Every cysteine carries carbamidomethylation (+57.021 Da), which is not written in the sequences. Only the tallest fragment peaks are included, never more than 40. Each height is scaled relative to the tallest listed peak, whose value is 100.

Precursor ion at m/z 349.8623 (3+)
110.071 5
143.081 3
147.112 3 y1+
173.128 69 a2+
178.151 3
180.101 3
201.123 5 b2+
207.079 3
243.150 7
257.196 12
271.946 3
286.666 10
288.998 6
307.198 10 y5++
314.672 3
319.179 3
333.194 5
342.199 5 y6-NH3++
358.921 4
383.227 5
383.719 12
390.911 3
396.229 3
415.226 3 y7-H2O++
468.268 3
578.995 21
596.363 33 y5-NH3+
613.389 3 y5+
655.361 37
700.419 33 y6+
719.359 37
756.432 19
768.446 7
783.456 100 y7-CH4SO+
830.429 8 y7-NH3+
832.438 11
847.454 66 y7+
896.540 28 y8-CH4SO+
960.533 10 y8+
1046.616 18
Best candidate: SLM[+15.9949]SPGRRK
Confidence: 99%
Lower-ranked matches: none in contention
Molecular formula: C42H78N16O13S
Monoisotopic mass: 1046.5655 Da
Error: -0.4 ppm
Bonds covered: 5 of 8
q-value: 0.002
Organism: Homo sapiens
Observed mass: 1046.565 Da
Order not shown by the fragments: P5-R8

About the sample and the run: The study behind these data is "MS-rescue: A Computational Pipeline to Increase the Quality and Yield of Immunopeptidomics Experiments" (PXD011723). In terms of species, the sample is from Homo sapiens. No enzymatic digestion preceded the measurement of these peptides. Spectrometer: Orbitrap Fusion Lumos.